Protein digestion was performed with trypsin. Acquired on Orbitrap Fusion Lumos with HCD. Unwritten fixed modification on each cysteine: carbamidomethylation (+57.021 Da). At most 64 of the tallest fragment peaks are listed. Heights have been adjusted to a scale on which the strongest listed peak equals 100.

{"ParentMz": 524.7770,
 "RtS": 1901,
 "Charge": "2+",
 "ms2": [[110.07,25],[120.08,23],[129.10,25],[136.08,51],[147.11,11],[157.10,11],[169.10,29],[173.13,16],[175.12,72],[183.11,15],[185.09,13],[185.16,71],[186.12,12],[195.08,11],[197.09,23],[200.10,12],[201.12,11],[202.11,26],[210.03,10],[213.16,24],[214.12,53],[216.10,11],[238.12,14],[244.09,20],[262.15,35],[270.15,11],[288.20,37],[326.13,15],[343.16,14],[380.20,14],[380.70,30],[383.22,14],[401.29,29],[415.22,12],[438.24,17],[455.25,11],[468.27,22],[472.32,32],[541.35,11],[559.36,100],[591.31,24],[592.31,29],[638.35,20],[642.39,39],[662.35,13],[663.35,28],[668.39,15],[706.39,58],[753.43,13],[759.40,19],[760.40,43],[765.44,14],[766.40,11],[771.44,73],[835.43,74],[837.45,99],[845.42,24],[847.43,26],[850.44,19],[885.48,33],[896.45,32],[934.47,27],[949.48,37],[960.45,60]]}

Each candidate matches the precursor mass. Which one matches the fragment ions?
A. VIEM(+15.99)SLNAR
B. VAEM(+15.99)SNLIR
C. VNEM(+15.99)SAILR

VNEM(+15.99)SAILR, listed as C. The matched b and y ions number 3 for A, 4 for B and 10 for C.

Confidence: 0.99
Fragment annotation: 175.12 is y1; 186.12 is a2; 197.09 is b2-NH3; 214.12 is b2; 288.20 is y2; 326.13 is b3-NH3; 343.16 is b3; 401.29 is y3; 472.32 is y4; 541.35 is y5-H2O; 559.36 is y5; 642.39 is y6-CH4SO; 706.39 is y6; 771.44 is y7-CH4SO; 835.43 is y7; 885.48 is y8-CH4SO; 949.48 is y8
Probable second peptide in the scan: VIAQTVYGAK (2+), giving 147.11 is y1; 213.16 is b2; 438.24 is y4; 638.35 is y6; 766.40 is y7; 837.45 is y8